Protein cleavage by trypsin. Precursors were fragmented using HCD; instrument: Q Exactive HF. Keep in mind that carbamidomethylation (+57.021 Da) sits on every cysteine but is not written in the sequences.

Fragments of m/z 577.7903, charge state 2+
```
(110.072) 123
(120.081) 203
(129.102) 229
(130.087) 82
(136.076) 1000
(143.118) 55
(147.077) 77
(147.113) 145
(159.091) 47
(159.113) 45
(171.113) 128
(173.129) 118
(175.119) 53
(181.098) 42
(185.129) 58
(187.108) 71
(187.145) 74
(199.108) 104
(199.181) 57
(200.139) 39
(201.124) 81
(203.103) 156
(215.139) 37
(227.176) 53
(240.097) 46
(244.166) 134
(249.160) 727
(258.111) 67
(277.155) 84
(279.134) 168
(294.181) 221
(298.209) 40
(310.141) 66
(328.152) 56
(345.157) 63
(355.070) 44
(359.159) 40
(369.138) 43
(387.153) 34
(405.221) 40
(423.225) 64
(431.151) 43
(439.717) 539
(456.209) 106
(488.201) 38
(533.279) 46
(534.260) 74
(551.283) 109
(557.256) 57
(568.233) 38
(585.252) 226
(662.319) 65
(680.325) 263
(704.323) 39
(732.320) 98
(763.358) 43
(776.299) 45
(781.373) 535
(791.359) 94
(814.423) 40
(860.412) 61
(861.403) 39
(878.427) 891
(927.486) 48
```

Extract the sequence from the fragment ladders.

A precursor at m/z 577.7903 with charge 2+ means a neutral mass of 1153.566 Da.

y ladder, starting at 19.018 for water plus a proton, read from the C-terminus:
y1 147.113: +128.095 = K
y2 294.181: +147.068 = F
y3 423.225: +129.044 = E
y4 551.283: +128.058 = Q
y5 680.325: +129.042 = E
y6 781.373: +101.048 = T
y7 878.427: +97.054 = P
Delta mass, final y ion to intact peptide (MH+): 276.15 = perhaps L/I + Y (order unknown)

We read the b series from the N-terminus, starting from a proton (1.007):
b2 277.155: +276.148 = perhaps L/I + Y (order unknown)
b 861.403: +584.248 = an unassigned stretch
From: last b ion; to: whole peptide (MH+ - H2O); difference: 275.16 = perhaps F + K (order unknown)

Result: <276.148>PTEQEFK, incomplete where a mass is shown.

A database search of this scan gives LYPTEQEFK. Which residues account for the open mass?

Gap 276.148 -> LY (276.147)
Its calculated mass is 1153.566 Da, and the precursor gives 1153.566.

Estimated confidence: confident, 99%
What each peak is: 120.081: imm(F), 129.102: y1-H2O, 130.087: y1-NH3, 136.076: imm(Y), 147.113: y1, 171.113: internal-PT-CO, 181.098: internal-PT-H2O, 199.108: internal-PT, 240.097: internal-EQ-H2O, 249.160: a2, 258.111: internal-EQ, 277.155: b2, 294.181: y2, 310.141: internal-PTE-H2O, 328.152: internal-PTE, 359.159: internal-TEQ, 369.138: internal-EQE-H2O, 387.153: internal-EQE, 423.225: y3, 439.717: y7 2+, 456.209: internal-PTEQ, 488.201: internal-TEQE, 534.260: y4-NH3, 551.283: y4, 585.252: internal-PTEQE, 662.319: y5-H2O, 680.325: y5, 732.320: internal-PTEQEF, 763.358: y6-H2O, 781.373: y6, 860.412: y7-H2O, 861.403: b7, 878.427: y7